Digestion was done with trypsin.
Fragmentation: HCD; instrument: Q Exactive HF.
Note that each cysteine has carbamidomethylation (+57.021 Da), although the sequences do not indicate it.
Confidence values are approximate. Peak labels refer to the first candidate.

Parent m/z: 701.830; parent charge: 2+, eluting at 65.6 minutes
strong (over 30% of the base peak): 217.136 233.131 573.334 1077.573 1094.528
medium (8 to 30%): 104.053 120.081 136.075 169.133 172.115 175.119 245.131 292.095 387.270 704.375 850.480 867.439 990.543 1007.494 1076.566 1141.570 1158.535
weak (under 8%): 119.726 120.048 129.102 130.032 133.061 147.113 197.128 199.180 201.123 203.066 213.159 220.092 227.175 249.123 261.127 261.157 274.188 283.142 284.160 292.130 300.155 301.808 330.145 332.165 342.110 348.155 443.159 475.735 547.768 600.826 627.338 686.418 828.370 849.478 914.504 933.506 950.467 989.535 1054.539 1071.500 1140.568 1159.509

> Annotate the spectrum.
y1 = 175.119, y2 = 274.188, y3 = 387.270, y5 = 573.334, y6 = 704.375, y7 = 867.439, y9 = 1071.500, y10 = 1158.535, b2 = 245.131, b3 = 332.165, y9-64 = 1007.494, y10-64 = 1094.528, a2 = 217.136, internal IS = 201.123, internal LV = 213.159, internal SGM[Oxidation] = 292.095, internal GEL = 300.155, imm M = 104.053, imm Y = 136.075

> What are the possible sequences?
* MISGM[Oxidation]YMGELVR - 99%